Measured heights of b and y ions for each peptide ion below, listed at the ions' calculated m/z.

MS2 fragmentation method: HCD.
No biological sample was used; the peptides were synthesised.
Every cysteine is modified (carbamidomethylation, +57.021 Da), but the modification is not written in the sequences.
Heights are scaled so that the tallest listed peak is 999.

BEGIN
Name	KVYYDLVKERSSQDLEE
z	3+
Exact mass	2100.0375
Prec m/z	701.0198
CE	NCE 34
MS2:
peak 148.06 999 y1
peak 228.17 213 b2
peak 277.10 106 y2
peak 390.19 21 y3
peak 391.23 128 b3
peak 554.30 85 b4
peak 647.86 21 b10 2+
peak 669.32 319 b5
peak 734.89 43 b12 2+
peak 782.41 255 b6
peak 798.92 64 b13 2+
peak 856.44 893 b14 2+
peak 881.48 128 b7
peak 912.98 191 b15 2+
peak 937.44 85 y15 2+
peak 963.44 64 y8
peak 977.50 64 b16 2+
peak 986.98 43 y16 2+
peak 1092.48 85 y9
peak 1220.58 106 y10
peak 1319.64 43 y11
END

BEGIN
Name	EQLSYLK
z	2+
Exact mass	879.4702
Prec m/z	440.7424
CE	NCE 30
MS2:
peak 147.11 430 y1
peak 258.11 100 b2
peak 260.20 480 y2
peak 312.19 20 y5 2+
peak 423.26 310 y3
peak 510.29 999 y4
peak 623.38 749 y5
peak 751.43 30 y6
END

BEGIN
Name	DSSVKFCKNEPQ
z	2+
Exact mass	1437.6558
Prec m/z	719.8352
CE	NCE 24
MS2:
peak 147.08 60 y1
peak 203.07 20 b2
peak 244.13 999 y2
peak 290.10 40 b3
peak 373.17 40 y3
peak 389.17 80 b4
peak 487.21 20 y4
peak 517.26 40 b5
peak 525.76 150 y8 2+
peak 575.29 70 y9 2+
peak 598.27 90 b10 2+
peak 615.31 60 y5
peak 618.81 110 y10 2+
peak 646.80 190 b11 2+
peak 662.32 340 y11 2+
peak 664.33 80 b6
peak 775.34 120 y6
peak 824.36 40 b7
peak 922.41 200 y7
peak 952.46 50 b8
peak 1050.50 110 y8
peak 1066.50 40 b9
peak 1195.54 390 b10
END

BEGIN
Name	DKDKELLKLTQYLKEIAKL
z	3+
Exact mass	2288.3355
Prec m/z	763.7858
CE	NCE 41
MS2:
peak 132.10 189 y1
peak 244.13 736 b2
peak 260.20 999 y2
peak 331.23 337 y3
peak 359.16 683 b3
peak 444.32 126 y4
peak 485.78 63 b8 2+
peak 487.25 273 b4
peak 542.32 126 b9 2+
peak 573.36 126 y5
peak 616.29 221 b5
peak 656.88 84 b11 2+
peak 701.46 210 y6
peak 729.38 431 b6
peak 738.41 137 b12 2+
peak 780.99 63 y13 2+
peak 794.95 95 b13 2+
peak 842.46 652 b7
peak 923.52 95 b15 2+
peak 970.56 116 b8
peak 977.60 147 y8
peak 1083.64 137 b9
peak 1184.69 53 b10
peak 1206.71 116 y10
END

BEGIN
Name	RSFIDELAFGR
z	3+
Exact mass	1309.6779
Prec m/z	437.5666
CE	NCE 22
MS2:
peak 175.12 20 y1
peak 190.11 30 y3 2+
peak 225.63 60 y4 2+
peak 232.14 120 y2
peak 282.17 60 y5 2+
peak 310.16 20 b5 2+
peak 374.68 60 b6 2+
peak 379.21 549 y3
peak 391.21 140 b3
peak 431.23 50 b7 2+
peak 450.25 999 y4
peak 466.75 20 b8 2+
peak 504.29 190 b4
peak 563.33 200 y5
peak 619.32 260 b5
peak 692.37 50 y6
peak 748.36 819 b6
peak 807.40 50 y7
peak 861.45 160 b7
peak 932.48 40 b8
END

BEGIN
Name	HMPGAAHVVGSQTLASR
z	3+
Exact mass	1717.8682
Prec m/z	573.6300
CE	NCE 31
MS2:
peak 175.12 40 y1
peak 262.15 30 y2
peak 269.11 699 b2
peak 333.19 30 y3
peak 351.66 689 b7 2+
peak 401.19 240 b8 2+
peak 446.27 10 y4
peak 450.73 50 b9 2+
peak 494.22 10 b5
peak 547.32 70 y5
peak 565.26 300 b6
peak 577.82 90 y11 2+
peak 613.34 30 y12 2+
peak 675.38 40 y6
peak 677.37 40 y14 2+
peak 702.31 90 b7
peak 725.89 999 y15 2+
peak 762.41 120 y7
peak 791.41 120 y16 2+
peak 819.43 579 y8
peak 918.50 789 y9
peak 1017.57 280 y10
peak 1154.63 70 y11
END

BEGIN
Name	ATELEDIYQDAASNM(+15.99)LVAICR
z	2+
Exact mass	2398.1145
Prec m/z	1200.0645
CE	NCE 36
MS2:
peak 173.09 170 b2
peak 175.12 320 y1
peak 302.13 470 b3
peak 335.15 669 y2
peak 415.22 270 b4
peak 448.23 360 y3
peak 519.27 999 y4
peak 544.26 100 b5
peak 618.34 280 y5
peak 659.29 340 b6
peak 731.42 190 y6
peak 772.37 60 b7
peak 1079.53 180 y9
peak 1150.57 150 y10
peak 1221.61 150 y11
peak 1336.63 150 y12
peak 1464.69 60 y13
peak 1627.76 110 y14
END

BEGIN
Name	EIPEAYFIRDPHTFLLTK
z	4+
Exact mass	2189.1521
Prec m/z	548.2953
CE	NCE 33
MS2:
peak 147.11 140 y1
peak 243.13 140 b2
peak 248.16 220 y2
peak 361.24 90 y3
peak 430.26 310 y7 2+
peak 474.33 70 y4
peak 478.78 999 y8 2+
peak 621.40 80 y5
peak 650.02 190 y16 3+
peak 670.89 30 y11 2+
peak 722.44 290 y6
peak 744.42 80 y12 2+
peak 785.39 20 b13 2+
peak 825.95 80 y13 2+
peak 859.50 80 y7
peak 861.47 250 y14 2+
peak 925.99 150 y15 2+
peak 956.56 70 y8
END

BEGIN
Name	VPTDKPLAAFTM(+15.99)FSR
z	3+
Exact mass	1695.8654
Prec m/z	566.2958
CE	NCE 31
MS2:
peak 175.12 143 y1
peak 197.13 272 b2
peak 262.15 143 y2
peak 278.63 39 y4 2+
peak 298.18 39 b3
peak 329.15 337 y5 2+
peak 376.22 52 b7 2+
peak 402.69 298 y6 2+
peak 409.22 493 y3
peak 411.74 78 b8 2+
peak 438.21 39 y7 2+
peak 447.26 91 b9 2+
peak 473.73 26 y8 2+
peak 520.79 26 b10 2+
peak 541.30 65 b5
peak 556.25 558 y4
peak 571.32 13 b11 2+
peak 578.79 156 y10 2+
peak 642.84 182 y11 2+
peak 657.30 999 y5
peak 700.36 143 y12 2+
peak 750.88 532 y13 2+
peak 799.41 661 y14 2+
peak 804.37 597 y6
peak 822.47 78 b8
peak 875.41 389 y7
peak 893.51 130 b9
peak 946.45 234 y8
peak 1040.58 26 b10
peak 1059.53 65 y9
peak 1156.58 493 y10
END